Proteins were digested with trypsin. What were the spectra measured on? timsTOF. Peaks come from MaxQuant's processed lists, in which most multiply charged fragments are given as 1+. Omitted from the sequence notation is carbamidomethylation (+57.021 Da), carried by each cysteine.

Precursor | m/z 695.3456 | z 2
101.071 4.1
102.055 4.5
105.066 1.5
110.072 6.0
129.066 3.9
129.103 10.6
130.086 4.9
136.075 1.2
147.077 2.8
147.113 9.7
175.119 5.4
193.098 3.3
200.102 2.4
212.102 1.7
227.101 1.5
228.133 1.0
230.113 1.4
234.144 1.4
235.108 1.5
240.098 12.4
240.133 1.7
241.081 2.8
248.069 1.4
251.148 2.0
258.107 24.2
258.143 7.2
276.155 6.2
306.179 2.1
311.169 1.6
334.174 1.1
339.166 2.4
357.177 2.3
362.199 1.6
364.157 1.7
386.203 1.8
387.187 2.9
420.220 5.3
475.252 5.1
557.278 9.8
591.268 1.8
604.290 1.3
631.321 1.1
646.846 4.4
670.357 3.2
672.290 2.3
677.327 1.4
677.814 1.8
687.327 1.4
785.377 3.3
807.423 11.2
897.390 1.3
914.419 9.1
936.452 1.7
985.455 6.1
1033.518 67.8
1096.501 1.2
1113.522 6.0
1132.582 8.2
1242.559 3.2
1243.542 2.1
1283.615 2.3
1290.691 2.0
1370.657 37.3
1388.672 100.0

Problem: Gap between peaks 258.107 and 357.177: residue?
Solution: The peaks are 99.070 apart, matching valine (V) with residue mass 99.068.

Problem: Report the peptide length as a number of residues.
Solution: The peptide is 12 residues long.

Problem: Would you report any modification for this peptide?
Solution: No modification to report.

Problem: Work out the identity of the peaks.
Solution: 175.119 y_1 +R, 420.220 y_4 +GST, 557.278 y_5 +H, 670.357 y_6 +L, 807.423 y_7 +H, 1033.518 y_9 +PE, 1132.582 y_10 +V, 258.107 b_2 +EQ, 357.177 b_3 +V, 240.098 b_2-18, 241.081 b_2-17, 339.166 b_3-18, 102.055 a_1, 230.113 a_2, 101.071 imm Q, 110.072 imm H

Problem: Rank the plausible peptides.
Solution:
* EQVPEHLHGSTR (very high, 99%)

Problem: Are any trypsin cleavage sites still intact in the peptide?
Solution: None were missed.

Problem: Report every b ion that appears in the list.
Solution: b2 and b3.